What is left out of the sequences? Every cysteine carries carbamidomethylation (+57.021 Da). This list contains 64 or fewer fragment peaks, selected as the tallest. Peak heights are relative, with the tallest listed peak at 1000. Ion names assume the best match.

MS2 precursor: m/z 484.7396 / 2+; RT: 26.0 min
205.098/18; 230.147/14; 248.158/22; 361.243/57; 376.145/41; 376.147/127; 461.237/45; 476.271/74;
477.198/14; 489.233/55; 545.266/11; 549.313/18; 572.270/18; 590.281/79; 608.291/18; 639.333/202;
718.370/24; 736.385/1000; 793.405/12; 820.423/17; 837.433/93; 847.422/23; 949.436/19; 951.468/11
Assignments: 248.158 is y2 | 361.243 is y3 | 476.271 is y4 | 639.333 is y5 | 736.385 is y6 | 837.433 is y7 | 230.147 is y2-H2O | 718.370 is y6-H2O | 205.098 is a2 | 376.147 is int(PYD) | 477.198 is int(TPYD) | 489.233 is int(PYDL) | 590.281 is int(PYDLT)
Rank 1: MTPYDLTK, firm
Modified residues: none
Monoisotopic mass: 967.4685 Da
Intensity explained: 88%
Bonds covered: 6 of 7
Species: Caulobacter vibrioides
Precursor neutral mass: 967.465 Da
Residues the ladder does not order: T7-K8

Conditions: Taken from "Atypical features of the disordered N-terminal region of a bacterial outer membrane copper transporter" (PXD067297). Taxon: Caulobacter vibrioides NA1000. Sample conditions: strain: NA1000; medium: PYE. The proteins were cleaved with trypsin. Data were collected on timsTOF Pro.